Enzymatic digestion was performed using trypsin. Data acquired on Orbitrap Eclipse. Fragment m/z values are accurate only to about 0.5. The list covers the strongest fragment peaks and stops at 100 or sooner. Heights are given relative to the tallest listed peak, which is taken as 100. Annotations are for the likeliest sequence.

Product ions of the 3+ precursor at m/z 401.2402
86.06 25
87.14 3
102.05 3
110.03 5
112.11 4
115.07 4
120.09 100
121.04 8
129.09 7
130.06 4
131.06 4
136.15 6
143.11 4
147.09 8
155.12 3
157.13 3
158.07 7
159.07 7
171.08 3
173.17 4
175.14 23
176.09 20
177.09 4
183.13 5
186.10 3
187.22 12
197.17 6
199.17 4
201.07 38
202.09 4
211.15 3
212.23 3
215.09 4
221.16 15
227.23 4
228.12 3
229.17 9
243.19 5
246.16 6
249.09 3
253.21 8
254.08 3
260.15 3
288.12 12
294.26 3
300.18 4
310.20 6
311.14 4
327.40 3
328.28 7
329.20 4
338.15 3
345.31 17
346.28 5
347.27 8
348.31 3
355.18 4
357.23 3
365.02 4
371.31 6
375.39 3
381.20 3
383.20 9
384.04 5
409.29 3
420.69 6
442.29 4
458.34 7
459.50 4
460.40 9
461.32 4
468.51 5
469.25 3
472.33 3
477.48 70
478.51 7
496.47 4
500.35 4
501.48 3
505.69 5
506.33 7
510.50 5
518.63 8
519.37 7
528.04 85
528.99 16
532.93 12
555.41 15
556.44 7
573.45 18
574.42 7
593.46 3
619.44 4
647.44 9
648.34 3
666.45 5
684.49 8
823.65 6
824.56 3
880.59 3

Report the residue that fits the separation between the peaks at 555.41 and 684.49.
Gap: 129.08 | Match: glutamate (E) | Residue mass: 129.04

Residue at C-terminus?
It is arginine (R).

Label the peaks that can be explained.
m/z 175.14: y1 +R
m/z 345.31: y3 +GL
m/z 458.34: y4 +L
m/z 555.41: y5 +P
m/z 684.49: y6 +E
m/z 477.48: y8(2+) +IR
m/z 528.04: y9(2+) +T
m/z 647.44: b5
m/z 500.35: b4-H2O
m/z 221.16: a2
m/z 86.06: imm L/I
m/z 120.09: imm F
m/z 556.44: y5 isotope
m/z 648.34: b5 isotope

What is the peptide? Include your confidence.
FTIREPLGLR - 0.99

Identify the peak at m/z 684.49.
The ion at m/z 684.49 is y6, corresponding to the last 6 residues (EPLGLR), charge 1+.

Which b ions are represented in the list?
b5.